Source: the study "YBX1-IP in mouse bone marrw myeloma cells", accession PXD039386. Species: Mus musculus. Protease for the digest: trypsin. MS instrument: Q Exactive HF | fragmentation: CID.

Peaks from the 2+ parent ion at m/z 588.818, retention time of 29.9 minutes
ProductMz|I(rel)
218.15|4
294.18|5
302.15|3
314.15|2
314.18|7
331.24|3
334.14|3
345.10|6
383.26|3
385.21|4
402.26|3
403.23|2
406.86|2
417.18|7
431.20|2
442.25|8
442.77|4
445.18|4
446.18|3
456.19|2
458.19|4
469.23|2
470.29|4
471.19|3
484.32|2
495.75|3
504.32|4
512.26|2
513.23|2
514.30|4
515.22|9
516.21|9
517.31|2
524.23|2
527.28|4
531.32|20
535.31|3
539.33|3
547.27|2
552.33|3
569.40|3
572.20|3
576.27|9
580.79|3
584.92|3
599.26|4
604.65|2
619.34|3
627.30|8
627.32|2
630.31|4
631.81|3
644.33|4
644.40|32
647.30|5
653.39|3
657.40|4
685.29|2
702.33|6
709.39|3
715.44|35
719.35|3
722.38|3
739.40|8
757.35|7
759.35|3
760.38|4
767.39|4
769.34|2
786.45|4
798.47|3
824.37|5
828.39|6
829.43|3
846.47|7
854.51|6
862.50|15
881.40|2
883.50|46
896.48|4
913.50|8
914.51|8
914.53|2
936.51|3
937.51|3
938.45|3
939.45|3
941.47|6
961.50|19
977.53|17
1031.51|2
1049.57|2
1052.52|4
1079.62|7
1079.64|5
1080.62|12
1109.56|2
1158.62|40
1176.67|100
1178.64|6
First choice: QADFAIEALAK (0.50); QADFALEALAK (0.50)
Neutral mass: 1175.621 Da
Interpreted peaks (first sequence): 715.44 (y7), 644.40 (y6), 531.32 (y5), 977.53 (y9), 862.50 (y8), 515.22 (b5-H2O), 516.21 (b5-NH3), 757.35 (b7-H2O), 828.39 (b8-H2O), 941.47 (b9-H2O), 385.21 (internal AIEA), 445.18 (b4-NH3), 218.15 (y2), 402.26 (y4), 331.24 (y3), 334.14 (internal ADF)